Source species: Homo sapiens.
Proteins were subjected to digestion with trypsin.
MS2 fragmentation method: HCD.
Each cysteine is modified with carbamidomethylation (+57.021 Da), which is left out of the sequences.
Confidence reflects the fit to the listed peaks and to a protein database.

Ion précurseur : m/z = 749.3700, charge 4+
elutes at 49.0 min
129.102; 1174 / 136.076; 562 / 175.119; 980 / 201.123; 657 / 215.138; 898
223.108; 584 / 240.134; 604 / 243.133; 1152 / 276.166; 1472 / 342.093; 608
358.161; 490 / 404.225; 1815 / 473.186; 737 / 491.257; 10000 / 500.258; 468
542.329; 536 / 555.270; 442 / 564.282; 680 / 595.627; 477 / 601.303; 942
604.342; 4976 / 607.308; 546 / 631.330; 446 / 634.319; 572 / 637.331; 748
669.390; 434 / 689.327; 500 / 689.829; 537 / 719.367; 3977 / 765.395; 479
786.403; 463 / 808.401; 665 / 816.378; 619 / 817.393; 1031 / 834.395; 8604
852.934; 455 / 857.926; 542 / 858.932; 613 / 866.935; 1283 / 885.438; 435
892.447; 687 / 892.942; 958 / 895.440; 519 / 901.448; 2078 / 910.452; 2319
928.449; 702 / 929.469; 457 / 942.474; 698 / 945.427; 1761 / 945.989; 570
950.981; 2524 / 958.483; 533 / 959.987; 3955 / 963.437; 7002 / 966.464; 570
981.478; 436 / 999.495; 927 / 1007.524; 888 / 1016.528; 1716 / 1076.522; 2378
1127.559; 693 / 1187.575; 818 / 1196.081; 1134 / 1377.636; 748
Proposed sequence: EKLEHQYAQSYKQVSVLEDDLSQTR
Assignment confidence: fairly high, 90%
Modifications: none
Formula: C129H204N36O46
Monoisotopic mass: 2993.4730 Da
Precursor error: -7.4 ppm
Protein: Nuclear distribution protein nudE-like 1 (NDEL1, Q9GZM8)
Observed mass: 2993.451 Da
Residues whose order the peaks leave open: E1-H5, S10-Y11, K12-Q13
Fragment annotation: 491.257 y4; 834.395 y7; 963.437 y8; 604.342 y5; 719.367 y6; 959.987 b16^2; 950.981 b16-18^2; 1076.522 y9; 910.452 b15^2; 901.448 b15-18^2; 404.225 y3; 945.427 y8-18; 1016.528 b17^2; 276.166 y2; 866.935 b14^2; 243.133 LE internal; 1196.081 b20^2; 817.393 b13^2; 175.119 y1; 999.495 b8; 215.138 LE-28 internal; 1007.524 b17-18^2; 1187.575 b20-17^2; 637.331 b5; 1377.636 b11; 473.186 LEDD internal; 928.449 b7; 1127.559 b9; 564.282 b9^2; 808.401 b13-18^2; 201.123 LS internal; 816.378 y7-18; 240.134 b2-18; 136.076 imm. Y; 607.308 b15^3; 857.926 b14-18^2; 689.829 b11^2 M+1; 689.327 b11^2; 358.161 LED internal; 765.395 b6; 555.270 b9-18^2; 981.478 b8-18